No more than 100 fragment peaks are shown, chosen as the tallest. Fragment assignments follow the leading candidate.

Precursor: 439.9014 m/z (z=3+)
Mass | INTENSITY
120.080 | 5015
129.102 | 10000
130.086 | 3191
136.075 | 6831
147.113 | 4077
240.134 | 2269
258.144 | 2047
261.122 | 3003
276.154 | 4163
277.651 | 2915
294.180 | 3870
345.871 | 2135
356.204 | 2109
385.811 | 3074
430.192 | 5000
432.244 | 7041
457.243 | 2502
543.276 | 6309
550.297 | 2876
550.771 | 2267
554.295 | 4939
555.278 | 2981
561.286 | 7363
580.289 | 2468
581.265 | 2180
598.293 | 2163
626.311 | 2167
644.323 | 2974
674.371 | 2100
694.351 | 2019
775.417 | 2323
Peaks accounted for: 147.113 is y1, 276.154 is y2, 432.244 is y4, 561.286 is y5, 674.371 is y6, 775.417 is y7, 430.192 is b4, 543.276 is b5, 644.323 is b6, 129.102 is y1-H2O, 130.086 is y1-NH3, 258.144 is y2-H2O, 626.311 is b6-H2O
Call: DKDALTLEGVEK (0.99)
Modifications: none; Formula: C56H96N14O22; Bond coverage: 7 of 11; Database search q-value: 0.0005

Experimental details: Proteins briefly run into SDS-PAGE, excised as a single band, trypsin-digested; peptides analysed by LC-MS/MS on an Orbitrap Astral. Experimental condition: material: biological traces on historical clothing; extract: SDS-PAGE single band, trypsin digest. Cleaved with trypsin. Mass spectrometer used: Orbitrap Astral.